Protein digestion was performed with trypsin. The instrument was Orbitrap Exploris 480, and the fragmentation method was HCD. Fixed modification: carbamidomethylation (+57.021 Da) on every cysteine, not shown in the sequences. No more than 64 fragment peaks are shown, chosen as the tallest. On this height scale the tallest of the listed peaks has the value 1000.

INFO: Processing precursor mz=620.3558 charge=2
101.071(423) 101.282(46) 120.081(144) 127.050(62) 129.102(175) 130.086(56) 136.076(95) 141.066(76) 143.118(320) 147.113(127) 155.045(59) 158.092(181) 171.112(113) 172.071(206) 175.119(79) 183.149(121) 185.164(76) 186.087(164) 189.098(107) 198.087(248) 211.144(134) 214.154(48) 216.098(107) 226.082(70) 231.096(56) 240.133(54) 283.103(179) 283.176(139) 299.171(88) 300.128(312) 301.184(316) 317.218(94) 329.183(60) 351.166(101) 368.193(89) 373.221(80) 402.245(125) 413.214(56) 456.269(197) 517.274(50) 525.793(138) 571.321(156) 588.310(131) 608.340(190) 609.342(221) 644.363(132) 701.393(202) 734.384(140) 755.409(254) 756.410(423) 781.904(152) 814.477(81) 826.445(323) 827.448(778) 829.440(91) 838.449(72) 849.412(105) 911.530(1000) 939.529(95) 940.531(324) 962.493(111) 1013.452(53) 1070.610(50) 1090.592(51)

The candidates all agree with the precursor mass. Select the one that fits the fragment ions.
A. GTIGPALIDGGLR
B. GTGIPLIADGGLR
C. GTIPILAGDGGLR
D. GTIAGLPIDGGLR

B

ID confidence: very strong, 99%
Ions assigned: 141.066 (b2-H2O), 158.092 (y1-NH3), 175.119 (y1), 198.087 (b3-H2O), 216.098 (b3), 301.184 (a4), 329.183 (b4), 402.245 (y4), 456.269 (y9^2), 517.274 (y5), 588.310 (y6), 701.393 (y7), 814.477 (y8), 911.530 (y9)
Looks chimeric with: GNQLAFGSFGIK (2+), giving 147.113 (y1), 172.071 (b2), 300.128 (b3), 317.218 (y3), 413.214 (b4), 608.340 (y6), 755.409 (y7), 826.445 (y8), 939.529 (y9)